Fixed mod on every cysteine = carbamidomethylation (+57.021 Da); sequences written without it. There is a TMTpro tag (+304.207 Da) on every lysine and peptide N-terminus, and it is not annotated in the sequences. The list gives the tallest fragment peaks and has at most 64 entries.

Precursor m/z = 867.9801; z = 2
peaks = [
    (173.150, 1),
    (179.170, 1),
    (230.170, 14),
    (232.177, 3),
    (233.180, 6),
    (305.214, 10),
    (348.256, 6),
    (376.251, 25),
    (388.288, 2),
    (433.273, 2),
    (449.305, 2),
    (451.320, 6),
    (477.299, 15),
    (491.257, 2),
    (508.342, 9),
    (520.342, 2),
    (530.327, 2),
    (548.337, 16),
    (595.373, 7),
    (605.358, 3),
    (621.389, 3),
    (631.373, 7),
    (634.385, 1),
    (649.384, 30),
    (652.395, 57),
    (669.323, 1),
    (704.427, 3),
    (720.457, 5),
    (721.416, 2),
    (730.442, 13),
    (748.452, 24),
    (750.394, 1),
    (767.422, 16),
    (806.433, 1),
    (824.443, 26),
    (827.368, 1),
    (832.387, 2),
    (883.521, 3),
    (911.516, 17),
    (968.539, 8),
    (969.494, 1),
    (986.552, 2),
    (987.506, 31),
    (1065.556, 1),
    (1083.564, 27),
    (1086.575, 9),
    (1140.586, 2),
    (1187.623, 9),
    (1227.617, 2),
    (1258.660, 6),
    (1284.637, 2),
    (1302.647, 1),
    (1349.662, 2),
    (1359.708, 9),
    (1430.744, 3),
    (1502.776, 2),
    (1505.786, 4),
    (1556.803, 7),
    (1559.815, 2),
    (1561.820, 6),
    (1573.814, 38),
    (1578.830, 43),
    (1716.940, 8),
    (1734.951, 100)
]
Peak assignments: {"451.320": "y(1) +K", "508.342": "y(2) +G", "595.373": "y(3) +S", "652.395": "y(4) +G", "767.422": "y(5) +N[+0.9840]", "824.443": "y(6) +G", "987.506": "y(7) +Y", "1086.575": "y(8) +V", "1187.623": "y(9) +T", "1258.660": "y(10) +A", "1359.708": "y(11) +T", "376.251": "b(1) +A", "477.299": "b(2) +T", "548.337": "b(3) +A", "649.384": "b(4) +T", "748.452": "b(5) +V", "911.516": "b(6) +Y", "968.539": "b(7) +G", "1083.564": "b(8) +N[+0.9840]", "1140.586": "b(9) +G", "1227.617": "b(10) +S", "1284.637": "b(11) +G", "634.385": "y(4)-H2O", "750.394": "y(5)-NH3", "806.433": "y(6)-H2O", "969.494": "y(7)-H2O", "530.327": "b(3)-H2O", "631.373": "b(4)-H2O", "730.442": "b(5)-H2O", "1065.556": "b(8)-H2O", "348.256": "a(1)", "449.305": "a(2)", "520.342": "a(3)", "621.389": "a(4)", "720.457": "a(5)", "883.521": "a(6)", "1734.951": "precursor", "305.214": "intact tag"}
Proposed peptide: ATATVYGN[+0.9840]GSGK (99%)
PTMs: deamidation on N8
Calculated monoisotopic mass: 1733.9445 Da
Intensity explained: 76%
Bonds covered: 11 of 11
Protein match: Small ribosomal subunit protein uS9m (MRPS9, A0A9F3QTI5)
Protein positions: 267-278
Species: Python bivittatus
Observed mass: 1733.946 Da

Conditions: The biological material was derived from Python bivittatus. Sample conditions: material: heart ventricle tissue; mixed: pooled feeding timepoints (TMT multiplex). The digest was prepared with trypsin. The mass spectrometer used for acquisition was Q Exactive HF-X. Fragment peaks have been charge-reduced to 1+ wherever their charge could be determined.